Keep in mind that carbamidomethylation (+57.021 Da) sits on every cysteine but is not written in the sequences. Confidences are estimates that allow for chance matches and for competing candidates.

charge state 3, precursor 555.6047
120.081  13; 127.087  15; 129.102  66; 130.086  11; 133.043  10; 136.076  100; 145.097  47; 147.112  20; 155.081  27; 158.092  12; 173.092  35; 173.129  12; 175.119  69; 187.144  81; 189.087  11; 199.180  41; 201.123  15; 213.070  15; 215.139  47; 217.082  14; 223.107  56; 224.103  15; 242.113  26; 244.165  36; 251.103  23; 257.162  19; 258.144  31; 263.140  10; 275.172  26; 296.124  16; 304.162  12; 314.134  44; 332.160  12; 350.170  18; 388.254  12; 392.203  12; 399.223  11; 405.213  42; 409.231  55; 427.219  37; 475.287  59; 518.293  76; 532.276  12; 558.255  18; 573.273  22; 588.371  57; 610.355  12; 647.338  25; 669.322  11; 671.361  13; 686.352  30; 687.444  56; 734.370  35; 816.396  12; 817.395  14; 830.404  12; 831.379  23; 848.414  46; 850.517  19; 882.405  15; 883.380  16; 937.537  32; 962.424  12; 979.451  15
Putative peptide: KMPSEIMNSELTER
Conf.: 0.99
Other possibilities: n/a
Elemental formula: C68H117N19O25S2 | Theoretical neutral mass: 1663.7909 Da | Precursor mass error: +0.8 ppm | Bonds covered: 9 of 13 | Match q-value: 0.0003 | Precursor neutral mass: 1663.792 Da
Labelled peaks: 175.119: y1, 304.162: y2, 405.213: y3, 518.293: y4, 647.338: y5, 734.370: y6, 848.414: y7, 979.451: y8, 573.273: b5, 686.352: b6, 817.395: b7, 158.092: y1-NH3, 830.404: y7-H2O, 831.379: y7-NH3, 962.424: y8-NH3, 669.322: b6-NH3, 296.124: internal-PSE-H2O, 314.134: internal-PSE, 427.219: internal-PSEI

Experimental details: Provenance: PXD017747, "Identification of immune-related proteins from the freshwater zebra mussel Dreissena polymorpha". The sample was taken from Dreissena polymorpha. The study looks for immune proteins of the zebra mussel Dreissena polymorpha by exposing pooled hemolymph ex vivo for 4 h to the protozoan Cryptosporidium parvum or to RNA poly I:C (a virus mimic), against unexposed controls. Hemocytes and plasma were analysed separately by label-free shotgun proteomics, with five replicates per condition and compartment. The enzyme used for digestion was trypsin. Instrument of acquisition: Q Exactive HF.